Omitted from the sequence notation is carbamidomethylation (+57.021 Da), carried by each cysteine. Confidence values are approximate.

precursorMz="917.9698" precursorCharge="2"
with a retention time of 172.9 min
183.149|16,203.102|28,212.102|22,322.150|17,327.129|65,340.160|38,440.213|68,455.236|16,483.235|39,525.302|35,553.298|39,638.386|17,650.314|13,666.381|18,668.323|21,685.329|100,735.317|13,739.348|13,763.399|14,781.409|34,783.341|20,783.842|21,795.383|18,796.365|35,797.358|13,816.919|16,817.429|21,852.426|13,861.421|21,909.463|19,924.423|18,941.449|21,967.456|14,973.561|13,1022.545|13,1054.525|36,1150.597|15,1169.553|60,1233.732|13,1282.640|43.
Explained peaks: a2 = 183.149, y2 = 203.102, internal PN = 212.102, y3-H2O = 322.150, internal PND = 327.129, y3 = 340.160, b4 = 440.213, internal PTFH = 483.235, a5 = 525.302, b5 = 553.298, a6 = 638.386, b6 = 666.381, internal PNDLLD = 668.323, y6 = 685.329, b7-H2O = 763.399, b7 = 781.409, y7-H2O = 795.383, y7-NH3 = 796.365, b14^2 = 816.919, y15-H2O^2 = 852.426, y15^2 = 861.421, prec-NH3^2 = 909.463, y8-NH3 = 924.423, y8 = 941.449, b9 = 1022.545, y9 = 1054.525, b10 = 1150.597, y10 = 1169.553, y11 = 1282.640
Interpretation: LPNDLLDLQQPTFHPS (very high)
Calculated mass: 1833.9261 Da
Mass error: -0.6 ppm
Matched intensity: 84%
Source protein: Phosphatidylinositol-binding clathrin assembly protein (PICALM, Q13492)
Measured neutral mass: 1833.925 Da
Residues the ladder does not order: P2-D4, P11-F13, P15-S16

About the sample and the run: The sample was sourced from Homo sapiens. Experimental condition: strain: K562; treatment: none (nuclear proteome); extract: nuclear extract, FASP digest; method: label-free, SAX fractionation; fraction: SAX pH 6. Fragmentation: HCD.